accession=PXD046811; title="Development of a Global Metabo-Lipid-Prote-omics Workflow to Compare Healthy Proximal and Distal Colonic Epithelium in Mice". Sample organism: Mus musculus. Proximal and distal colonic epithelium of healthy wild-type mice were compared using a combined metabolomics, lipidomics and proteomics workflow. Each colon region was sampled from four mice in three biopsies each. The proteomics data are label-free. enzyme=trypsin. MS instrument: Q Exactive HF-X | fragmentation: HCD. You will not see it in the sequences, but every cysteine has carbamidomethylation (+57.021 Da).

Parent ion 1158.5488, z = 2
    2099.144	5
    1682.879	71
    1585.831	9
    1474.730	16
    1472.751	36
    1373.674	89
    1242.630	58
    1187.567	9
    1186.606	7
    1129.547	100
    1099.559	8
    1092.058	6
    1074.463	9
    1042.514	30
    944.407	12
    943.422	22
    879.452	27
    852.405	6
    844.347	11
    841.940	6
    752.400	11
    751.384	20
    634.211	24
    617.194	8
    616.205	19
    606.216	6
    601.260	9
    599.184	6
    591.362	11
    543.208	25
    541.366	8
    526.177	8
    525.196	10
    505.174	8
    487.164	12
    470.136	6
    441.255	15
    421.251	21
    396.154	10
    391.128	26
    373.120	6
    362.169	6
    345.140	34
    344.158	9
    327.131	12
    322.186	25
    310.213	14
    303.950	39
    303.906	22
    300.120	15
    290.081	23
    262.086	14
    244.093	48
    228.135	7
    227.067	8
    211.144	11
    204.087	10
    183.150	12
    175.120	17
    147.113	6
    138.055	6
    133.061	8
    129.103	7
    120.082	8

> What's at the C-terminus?
Arginine, R.

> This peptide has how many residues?
Residues: 19.

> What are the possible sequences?
DQTCEPIVMISYQCGLVFR
Confidence: 99%

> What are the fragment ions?
y1	175.120
y2	322.186
y3	421.251
y5	591.362
y6	751.384
y7	879.452
y8	1042.514
y9	1129.547
y10	1242.630
y11	1373.674
y12	1472.751
y13	1585.831
y14	1682.879
y14^2	841.940
b2	244.093
b3	345.140
b4	505.174
b5	634.211
b7	844.347
b8	943.422
b9	1074.463
b2-17	227.067
b3-18	327.131
b4-18	487.164
b5-18	616.205
b5-17	617.194
a5	606.216
int PI-28	183.150
int PI	211.144
int TC	262.086
int CE	290.081
int PIV	310.213
int TCE-18	373.120
int TCE	391.128
int PIVM	441.255
immonium F	120.082

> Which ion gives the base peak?
At m/z 1129.547: y9, corresponding to the last 9 residues (SYQCGLVFR), charge 1+.

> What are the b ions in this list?
b2, b3, b4, b5, b7, b8 and b9.

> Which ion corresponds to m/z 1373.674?
The ion y11 accounts for m/z 1373.674: the last 11 residues (MISYQCGLVFR), charge 1+.

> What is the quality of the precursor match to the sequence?
+3.5 ppm, based on a calculated m/z of 1158.5447.